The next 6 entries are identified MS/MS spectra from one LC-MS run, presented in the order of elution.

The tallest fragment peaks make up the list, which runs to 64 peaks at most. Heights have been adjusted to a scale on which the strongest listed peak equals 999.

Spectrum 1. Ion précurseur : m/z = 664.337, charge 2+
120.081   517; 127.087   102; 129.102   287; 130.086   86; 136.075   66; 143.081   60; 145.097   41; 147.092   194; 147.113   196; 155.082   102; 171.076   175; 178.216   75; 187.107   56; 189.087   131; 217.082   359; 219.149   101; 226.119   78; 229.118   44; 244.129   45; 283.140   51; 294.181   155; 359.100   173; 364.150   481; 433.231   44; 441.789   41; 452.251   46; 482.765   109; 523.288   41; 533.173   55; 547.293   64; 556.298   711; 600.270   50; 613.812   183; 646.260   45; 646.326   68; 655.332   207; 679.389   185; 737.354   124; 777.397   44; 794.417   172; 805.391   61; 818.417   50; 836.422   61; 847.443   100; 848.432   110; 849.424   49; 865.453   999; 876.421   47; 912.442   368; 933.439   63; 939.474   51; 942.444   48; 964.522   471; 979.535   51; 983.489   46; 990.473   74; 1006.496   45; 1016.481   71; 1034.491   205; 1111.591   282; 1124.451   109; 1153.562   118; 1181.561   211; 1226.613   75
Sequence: TDFVADRAGTFK
Reliability: almost certain
What each peak is:
120.081   517 imm(F); 127.087   102 unassigned; 129.102   287 y1-H2O; 130.086   86 y1-NH3; 136.075   66 unassigned; 143.081   60 unassigned; 145.097   41 unassigned; 147.092   194 unassigned; 147.113   196 y1; 155.082   102 unassigned; 171.076   175 unassigned; 178.216   75 unassigned; 187.107   56 unassigned; 189.087   131 a2; 217.082   359 b2; 219.149   101 unassigned; 226.119   78 unassigned; 229.118   44 unassigned; 244.129   45 unassigned; 283.140   51 unassigned; 294.181   155 y2; 359.100   173 unassigned; 364.150   481 b3; 433.231   44 y8++; 441.789   41 unassigned; 452.251   46 y4; 482.765   109 y9++; 523.288   41 y5; 533.173   55 unassigned; 547.293   64 y10-H2O++; 556.298   711 y10++; 600.270   50 unassigned; 613.812   183 y11++; 646.260   45 unassigned; 646.326   68 unassigned; 655.332   207 precursor-H2O++; 679.389   185 y6; 737.354   124 unassigned; 777.397   44 y7-NH3; 794.417   172 y7; 805.391   61 b7; 818.417   50 unassigned; 836.422   61 unassigned; 847.443   100 y8-H2O; 848.432   110 y8-NH3; 849.424   49 unassigned; 865.453   999 y8; 876.421   47 b8; 912.442   368 unassigned; 933.439   63 b9; 939.474   51 unassigned; 942.444   48 unassigned; 964.522   471 y9; 979.535   51 unassigned; 983.489   46 unassigned; 990.473   74 unassigned; 1006.496   45 a10; 1016.481   71 b10-H2O; 1034.491   205 b10; 1111.591   282 y10; 1124.451   109 unassigned; 1153.562   118 a11; 1181.561   211 b11; 1226.613   75 y11

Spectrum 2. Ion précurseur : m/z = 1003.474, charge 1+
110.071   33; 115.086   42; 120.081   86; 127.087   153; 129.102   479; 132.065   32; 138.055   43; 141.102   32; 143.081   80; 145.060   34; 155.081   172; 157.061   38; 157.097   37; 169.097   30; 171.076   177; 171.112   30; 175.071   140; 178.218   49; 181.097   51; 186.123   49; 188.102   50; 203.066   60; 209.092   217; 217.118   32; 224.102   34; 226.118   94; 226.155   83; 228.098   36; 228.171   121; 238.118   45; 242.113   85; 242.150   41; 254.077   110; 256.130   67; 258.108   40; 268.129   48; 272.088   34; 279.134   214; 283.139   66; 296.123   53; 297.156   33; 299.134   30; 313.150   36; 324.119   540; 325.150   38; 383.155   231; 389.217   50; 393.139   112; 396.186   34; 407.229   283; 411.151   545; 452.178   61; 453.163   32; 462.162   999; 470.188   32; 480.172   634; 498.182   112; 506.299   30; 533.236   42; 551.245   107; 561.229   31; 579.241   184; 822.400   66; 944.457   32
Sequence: [Gln->pyro-Glu]-QPDSSVKPY
Reliability: almost certain
What each peak is:
110.071   33 unassigned; 115.086   42 unassigned; 120.081   86 unassigned; 127.087   153 unassigned; 129.102   479 unassigned; 132.065   32 unassigned; 138.055   43 unassigned; 141.102   32 unassigned; 143.081   80 unassigned; 145.060   34 unassigned; 155.081   172 unassigned; 157.061   38 unassigned; 157.097   37 unassigned; 169.097   30 unassigned; 171.076   177 unassigned; 171.112   30 unassigned; 175.071   140 unassigned; 178.218   49 unassigned; 181.097   51 a2; 186.123   49 unassigned; 188.102   50 unassigned; 203.066   60 unassigned; 209.092   217 b2; 217.118   32 unassigned; 224.102   34 unassigned; 226.118   94 unassigned; 226.155   83 unassigned; 228.098   36 unassigned; 228.171   121 unassigned; 238.118   45 unassigned; 242.113   85 unassigned; 242.150   41 unassigned; 254.077   110 unassigned; 256.130   67 unassigned; 258.108   40 unassigned; 268.129   48 unassigned; 272.088   34 unassigned; 279.134   214 y2; 283.139   66 unassigned; 296.123   53 a3; 297.156   33 unassigned; 299.134   30 unassigned; 313.150   36 unassigned; 324.119   540 b3; 325.150   38 unassigned; 383.155   231 a4; 389.217   50 y3-H2O; 393.139   112 b4-H2O; 396.186   34 unassigned; 407.229   283 y3; 411.151   545 b4; 452.178   61 unassigned; 453.163   32 unassigned; 462.162   999 unassigned; 470.188   32 a5; 480.172   634 b5-H2O; 498.182   112 b5; 506.299   30 y4; 533.236   42 unassigned; 551.245   107 unassigned; 561.229   31 unassigned; 579.241   184 b6-H2O; 822.400   66 b8; 944.457   32 unassigned

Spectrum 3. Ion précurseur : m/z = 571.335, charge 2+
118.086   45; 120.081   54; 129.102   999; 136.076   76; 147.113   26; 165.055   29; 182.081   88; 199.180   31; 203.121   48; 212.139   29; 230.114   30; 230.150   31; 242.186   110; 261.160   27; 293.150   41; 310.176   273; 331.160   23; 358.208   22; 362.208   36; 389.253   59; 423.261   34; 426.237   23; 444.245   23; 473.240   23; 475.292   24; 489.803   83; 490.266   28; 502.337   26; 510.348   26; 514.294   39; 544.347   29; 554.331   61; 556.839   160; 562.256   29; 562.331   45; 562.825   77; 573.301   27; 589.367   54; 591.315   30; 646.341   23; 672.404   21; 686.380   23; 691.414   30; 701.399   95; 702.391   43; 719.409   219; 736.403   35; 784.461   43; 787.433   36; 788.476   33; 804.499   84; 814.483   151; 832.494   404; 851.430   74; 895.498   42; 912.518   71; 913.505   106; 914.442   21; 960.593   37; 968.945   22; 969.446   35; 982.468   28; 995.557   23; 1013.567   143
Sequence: KTQTIFLKY
Reliability: almost certain
What each peak is:
118.086   45 unassigned; 120.081   54 imm(F); 129.102   999 unassigned; 136.076   76 imm(Y); 147.113   26 unassigned; 165.055   29 unassigned; 182.081   88 y1; 199.180   31 unassigned; 203.121   48 unassigned; 212.139   29 b2-H2O; 230.114   30 int. TQ; 230.150   31 b2; 242.186   110 int. LK; 261.160   27 int. IF; 293.150   41 y2-NH3; 310.176   273 y2; 331.160   23 int. TQT; 358.208   22 b3; 362.208   36 int. TIF; 389.253   59 int. FLK; 423.261   34 y3; 426.237   23 unassigned; 444.245   23 int. TQTI; 473.240   23 unassigned; 475.292   24 int. TIFL; 489.803   83 unassigned; 490.266   28 int. QTIF; 502.337   26 int. IFLK; 510.348   26 unassigned; 514.294   39 unassigned; 544.347   29 unassigned; 554.331   61 b5-H2O; 556.839   160 unassigned; 562.256   29 unassigned; 562.331   45 precursor-H2O++; 562.825   77 precursor-NH3++; 573.301   27 unassigned; 589.367   54 unassigned; 591.315   30 unassigned; 646.341   23 unassigned; 672.404   21 unassigned; 686.380   23 unassigned; 691.414   30 a6; 701.399   95 b6-H2O; 702.391   43 unassigned; 719.409   219 b6; 736.403   35 unassigned; 784.461   43 y6; 787.433   36 unassigned; 788.476   33 unassigned; 804.499   84 a7; 814.483   151 b7-H2O; 832.494   404 b7; 851.430   74 unassigned; 895.498   42 y7-NH3; 912.518   71 y7; 913.505   106 unassigned; 914.442   21 unassigned; 960.593   37 b8; 968.945   22 unassigned; 969.446   35 unassigned; 982.468   28 unassigned; 995.557   23 y8-H2O; 1013.567   143 y8

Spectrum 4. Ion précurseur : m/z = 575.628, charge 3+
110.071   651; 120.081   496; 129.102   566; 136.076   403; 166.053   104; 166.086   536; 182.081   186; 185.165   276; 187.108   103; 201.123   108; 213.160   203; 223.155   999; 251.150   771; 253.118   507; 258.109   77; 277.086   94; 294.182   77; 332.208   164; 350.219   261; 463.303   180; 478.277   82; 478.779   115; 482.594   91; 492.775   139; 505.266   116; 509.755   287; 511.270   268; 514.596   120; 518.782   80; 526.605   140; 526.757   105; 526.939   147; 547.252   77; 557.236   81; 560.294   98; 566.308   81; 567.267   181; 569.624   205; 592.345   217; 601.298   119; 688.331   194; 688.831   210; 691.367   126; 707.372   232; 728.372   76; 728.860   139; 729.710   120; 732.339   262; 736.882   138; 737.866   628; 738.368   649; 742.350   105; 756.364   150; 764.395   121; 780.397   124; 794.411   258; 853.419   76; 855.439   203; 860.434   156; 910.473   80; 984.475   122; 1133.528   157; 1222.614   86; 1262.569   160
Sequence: HIVLEDGTKMKGYSF
Reliability: almost certain
What each peak is:
110.071   651 imm(H); 120.081   496 imm(F); 129.102   566 unassigned; 136.076   403 imm(Y); 166.053   104 unassigned; 166.086   536 y1; 182.081   186 unassigned; 185.165   276 int. IV-CO; 187.108   103 unassigned; 201.123   108 unassigned; 213.160   203 int. IV; 223.155   999 a2; 251.150   771 b2; 253.118   507 y2; 258.109   77 unassigned; 277.086   94 unassigned; 294.182   77 unassigned; 332.208   164 b3-H2O; 350.219   261 b3; 463.303   180 b4; 478.277   82 unassigned; 478.779   115 unassigned; 482.594   91 unassigned; 492.775   139 unassigned; 505.266   116 unassigned; 509.755   287 y9++; 511.270   268 unassigned; 514.596   120 unassigned; 518.782   80 unassigned; 526.605   140 unassigned; 526.757   105 unassigned; 526.939   147 unassigned; 547.252   77 unassigned; 557.236   81 unassigned; 560.294   98 unassigned; 566.308   81 unassigned; 567.267   181 y10++; 569.624   205 precursor-H2O+++; 592.345   217 b5; 601.298   119 y5; 688.331   194 y12++; 688.831   210 y12++ M+1; 691.367   126 unassigned; 707.372   232 b6; 728.372   76 b13-NH3++; 728.860   139 y13-H2O++; 729.710   120 unassigned; 732.339   262 y6; 736.882   138 b13++; 737.866   628 y13++; 738.368   649 y13++ M+1; 742.350   105 unassigned; 756.364   150 unassigned; 764.395   121 b7; 780.397   124 b14++; 794.411   258 y14++; 853.419   76 unassigned; 855.439   203 unassigned; 860.434   156 y7; 910.473   80 unassigned; 984.475   122 unassigned; 1133.528   157 y10; 1222.614   86 unassigned; 1262.569   160 y11

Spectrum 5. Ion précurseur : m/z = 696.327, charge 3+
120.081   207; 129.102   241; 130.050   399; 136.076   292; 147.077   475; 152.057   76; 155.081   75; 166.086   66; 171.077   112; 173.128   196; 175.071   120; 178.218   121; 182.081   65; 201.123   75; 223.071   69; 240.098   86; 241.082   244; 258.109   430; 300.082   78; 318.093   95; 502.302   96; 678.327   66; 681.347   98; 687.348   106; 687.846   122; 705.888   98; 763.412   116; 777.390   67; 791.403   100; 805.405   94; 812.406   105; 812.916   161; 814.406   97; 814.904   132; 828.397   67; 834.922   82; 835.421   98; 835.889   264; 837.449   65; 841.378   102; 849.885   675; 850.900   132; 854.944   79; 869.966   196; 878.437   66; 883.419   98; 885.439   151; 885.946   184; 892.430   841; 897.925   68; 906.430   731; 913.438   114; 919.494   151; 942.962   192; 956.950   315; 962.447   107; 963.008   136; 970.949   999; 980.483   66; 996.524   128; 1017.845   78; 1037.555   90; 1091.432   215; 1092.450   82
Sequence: DSDAASQRMEPRAPWIEQ
Reliability: highly likely
What each peak is:
120.081   207 unassigned; 129.102   241 unassigned; 130.050   399 y1-NH3; 136.076   292 unassigned; 147.077   475 y1; 152.057   76 unassigned; 155.081   75 unassigned; 166.086   66 unassigned; 171.077   112 unassigned; 173.128   196 unassigned; 175.071   120 a2; 178.218   121 unassigned; 182.081   65 unassigned; 201.123   75 unassigned; 223.071   69 unassigned; 240.098   86 unassigned; 241.082   244 unassigned; 258.109   430 y2-H2O; 300.082   78 b3-H2O; 318.093   95 b3; 502.302   96 unassigned; 678.327   66 unassigned; 681.347   98 unassigned; 687.348   106 unassigned; 687.846   122 unassigned; 705.888   98 unassigned; 763.412   116 unassigned; 777.390   67 unassigned; 791.403   100 unassigned; 805.405   94 y13-H2O++; 812.406   105 unassigned; 812.916   161 unassigned; 814.406   97 y13++; 814.904   132 y13++ M+1; 828.397   67 unassigned; 834.922   82 unassigned; 835.421   98 unassigned; 835.889   264 unassigned; 837.449   65 unassigned; 841.378   102 b15-NH3++; 849.885   675 b15++; 850.900   132 unassigned; 854.944   79 unassigned; 869.966   196 unassigned; 878.437   66 unassigned; 883.419   98 unassigned; 885.439   151 y15++; 885.946   184 y15++ M+1; 892.430   841 unassigned; 897.925   68 b16-NH3++; 906.430   731 b16++; 913.438   114 unassigned; 919.494   151 unassigned; 942.962   192 y16++; 956.950   315 unassigned; 962.447   107 b17-NH3++; 963.008   136 unassigned; 970.949   999 b17++; 980.483   66 unassigned; 996.524   128 y8; 1017.845   78 unassigned; 1037.555   90 unassigned; 1091.432   215 b10; 1092.450   82 unassigned

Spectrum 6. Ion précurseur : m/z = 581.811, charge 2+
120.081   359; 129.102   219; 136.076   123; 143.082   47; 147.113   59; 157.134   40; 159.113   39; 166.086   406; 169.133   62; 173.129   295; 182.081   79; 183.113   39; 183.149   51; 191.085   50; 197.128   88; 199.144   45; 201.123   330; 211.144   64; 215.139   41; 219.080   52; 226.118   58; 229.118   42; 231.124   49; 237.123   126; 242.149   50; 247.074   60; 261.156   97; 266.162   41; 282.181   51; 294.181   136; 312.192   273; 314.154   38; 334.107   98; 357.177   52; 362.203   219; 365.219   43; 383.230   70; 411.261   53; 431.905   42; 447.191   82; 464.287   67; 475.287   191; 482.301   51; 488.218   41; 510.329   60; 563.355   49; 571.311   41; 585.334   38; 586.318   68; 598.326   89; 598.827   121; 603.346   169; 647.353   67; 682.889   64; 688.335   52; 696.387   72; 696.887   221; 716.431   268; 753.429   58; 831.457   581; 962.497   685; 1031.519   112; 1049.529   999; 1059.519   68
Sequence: ISMDLQLTNK
Reliability: almost certain
What each peak is:
120.081   359 unassigned; 129.102   219 y1-H2O; 136.076   123 unassigned; 143.082   47 unassigned; 147.113   59 y1; 157.134   40 unassigned; 159.113   39 unassigned; 166.086   406 unassigned; 169.133   62 unassigned; 173.129   295 a2; 182.081   79 unassigned; 183.113   39 b2-H2O; 183.149   51 unassigned; 191.085   50 int. SM-CO; 197.128   88 int. LT-H2O; 199.144   45 unassigned; 201.123   330 b2; 211.144   64 unassigned; 215.139   41 int. LT; 219.080   52 int. SM; 226.118   58 unassigned; 229.118   42 int. DL; 231.124   49 unassigned; 237.123   126 unassigned; 242.149   50 int. LQ; 247.074   60 int. MD; 261.156   97 y2; 266.162   41 unassigned; 282.181   51 unassigned; 294.181   136 unassigned; 312.192   273 unassigned; 314.154   38 b3-H2O; 334.107   98 int. SMD; 357.177   52 int. DLQ; 362.203   219 y3; 365.219   43 unassigned; 383.230   70 unassigned; 411.261   53 unassigned; 431.905   42 unassigned; 447.191   82 b4; 464.287   67 unassigned; 475.287   191 y4; 482.301   51 unassigned; 488.218   41 int. MDLQ; 510.329   60 unassigned; 563.355   49 unassigned; 571.311   41 unassigned; 585.334   38 y5-H2O; 586.318   68 y5-NH3; 598.326   89 unassigned; 598.827   121 unassigned; 603.346   169 y5; 647.353   67 unassigned; 682.889   64 unassigned; 688.335   52 b6; 696.387   72 unassigned; 696.887   221 unassigned; 716.431   268 y6; 753.429   58 unassigned; 831.457   581 y7; 962.497   685 y8; 1031.519   112 y9-H2O; 1049.529   999 y9; 1059.519   68 unassigned

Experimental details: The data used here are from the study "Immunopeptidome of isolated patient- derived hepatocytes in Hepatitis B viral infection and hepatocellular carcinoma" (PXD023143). The sample was obtained from Homo sapiens. Sample preparation did not include digestion with a protease. Mass spectrometer: Orbitrap Fusion Lumos. Fragmentation method: HCD.